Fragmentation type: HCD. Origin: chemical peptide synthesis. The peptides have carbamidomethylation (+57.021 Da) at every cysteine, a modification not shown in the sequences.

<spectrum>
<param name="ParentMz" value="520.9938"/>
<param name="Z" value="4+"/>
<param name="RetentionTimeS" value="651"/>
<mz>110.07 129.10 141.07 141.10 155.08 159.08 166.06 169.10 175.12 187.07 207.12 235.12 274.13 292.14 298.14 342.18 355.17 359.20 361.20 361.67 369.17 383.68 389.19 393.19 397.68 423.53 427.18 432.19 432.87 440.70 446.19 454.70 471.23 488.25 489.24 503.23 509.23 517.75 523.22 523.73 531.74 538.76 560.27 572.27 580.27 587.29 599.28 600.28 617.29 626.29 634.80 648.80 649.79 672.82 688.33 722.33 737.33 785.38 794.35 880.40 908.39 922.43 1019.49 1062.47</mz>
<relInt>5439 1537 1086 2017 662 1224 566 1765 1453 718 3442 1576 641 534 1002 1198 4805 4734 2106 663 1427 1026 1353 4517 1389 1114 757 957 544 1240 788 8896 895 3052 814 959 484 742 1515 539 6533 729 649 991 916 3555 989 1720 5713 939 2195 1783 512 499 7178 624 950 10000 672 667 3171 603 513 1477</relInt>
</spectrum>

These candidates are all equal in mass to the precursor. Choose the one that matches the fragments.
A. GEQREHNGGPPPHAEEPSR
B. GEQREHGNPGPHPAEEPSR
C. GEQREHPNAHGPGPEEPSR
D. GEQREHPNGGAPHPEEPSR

Answer: B
A count of matched b and y ions gives 19 for A, 27 for B, 10 for C and 15 for D.

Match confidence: high
Ions assigned:
y1: 175.12
y3: 359.20
y4: 488.25
y5: 617.29
y6: 688.33
y7: 785.38
y7++: 393.19
y8: 922.43
y9: 1019.49
y10++: 538.76
y11++: 587.29
y13++: 672.82
b2: 187.07
b4: 471.23
b5: 600.28
b6: 737.33
b6++: 369.17
b7: 794.35
b7++: 397.68
b8: 908.39
b8++: 454.70
b9++: 503.23
b10: 1062.47
b10++: 531.74
b11++: 580.27
b12++: 648.80
b12+++: 432.87
y3-NH3: 342.18
y5-H2O: 599.28
b8-NH3++: 446.19
b10-NH3++: 523.22
a2: 159.08
a8: 880.40
internal PA-CO: 141.10
internal PG: 155.08
internal PA: 169.10
internal PH-CO: 207.12
internal PH: 235.12
internal GPH: 292.14
internal PAE: 298.14
internal PGPH: 389.19
internal PAEE: 427.18
Imm-H: 110.07